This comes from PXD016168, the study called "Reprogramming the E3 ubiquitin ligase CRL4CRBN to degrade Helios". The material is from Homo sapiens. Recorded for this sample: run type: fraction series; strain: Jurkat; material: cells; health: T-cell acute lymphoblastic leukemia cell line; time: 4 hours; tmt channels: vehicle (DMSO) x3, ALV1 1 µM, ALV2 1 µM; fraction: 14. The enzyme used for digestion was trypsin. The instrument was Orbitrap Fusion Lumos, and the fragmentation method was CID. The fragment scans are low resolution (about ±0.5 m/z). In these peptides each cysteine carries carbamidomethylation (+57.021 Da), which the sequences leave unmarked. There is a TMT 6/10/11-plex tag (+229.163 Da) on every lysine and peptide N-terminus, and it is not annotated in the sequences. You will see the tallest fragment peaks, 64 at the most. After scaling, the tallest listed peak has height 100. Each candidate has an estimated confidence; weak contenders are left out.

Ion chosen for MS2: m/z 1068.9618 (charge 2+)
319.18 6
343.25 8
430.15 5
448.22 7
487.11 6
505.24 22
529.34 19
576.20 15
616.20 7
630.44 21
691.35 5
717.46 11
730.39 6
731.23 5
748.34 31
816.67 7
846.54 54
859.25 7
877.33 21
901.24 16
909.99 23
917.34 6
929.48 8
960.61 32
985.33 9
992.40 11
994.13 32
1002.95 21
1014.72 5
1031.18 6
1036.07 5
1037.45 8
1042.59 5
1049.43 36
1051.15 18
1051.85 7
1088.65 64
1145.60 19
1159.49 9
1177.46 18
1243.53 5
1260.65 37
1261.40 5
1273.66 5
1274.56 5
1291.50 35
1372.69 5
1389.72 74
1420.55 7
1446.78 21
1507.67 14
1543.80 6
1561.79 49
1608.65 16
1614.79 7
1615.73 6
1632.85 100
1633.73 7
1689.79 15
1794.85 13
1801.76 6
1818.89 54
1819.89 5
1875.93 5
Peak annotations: {"y3": 319.18, "y4": 448.22, "y5": 505.24, "y6": 576.20, "y7": 691.35, "y8": 748.34, "y9": 877.33, "y10": 992.40, "y11": 1049.43, "y12": 1177.46, "y13": 1291.50, "y14": 1420.55, "y15": 1507.67, "y16": 1608.65, "y17": 1794.85, "b1": 343.25, "b2": 529.34, "b3": 630.44, "b4": 717.46, "b5": 846.54, "b6": 960.61, "b7": 1088.65, "b8": 1145.60, "b9": 1260.65, "b10": 1389.72, "b11": 1446.78, "b12": 1561.79, "b13": 1632.85, "b14": 1689.79, "b15": 1818.89, "b16": 1875.93, "y4-H2O": 430.15, "y8-H2O": 730.39, "y9-H2O": 859.25, "y12-H2O": 1159.49, "y13-H2O": 1273.66, "y13-NH3": 1274.56, "b9-NH3": 1243.53, "b10-NH3": 1372.69, "b12-H2O": 1543.80, "b13-H2O": 1614.79, "b15-NH3": 1801.76, "b13 13C": 1633.73, "b15 13C": 1819.89}
Candidates:
1) LWTSENQGDEGDAGEGEN | confident
Mods: only the fixed ones | Chemical formula: C84[13C]4H130N23[15N]O38 | Precursor mass error: +0.4 ppm | Explained intensity: 82% | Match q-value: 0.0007 | Protein match: 14-3-3 protein beta/alpha (YWHAB, P31946) | Termini: one end was not made by the enzyme | Stretches of unproven order: E17-N18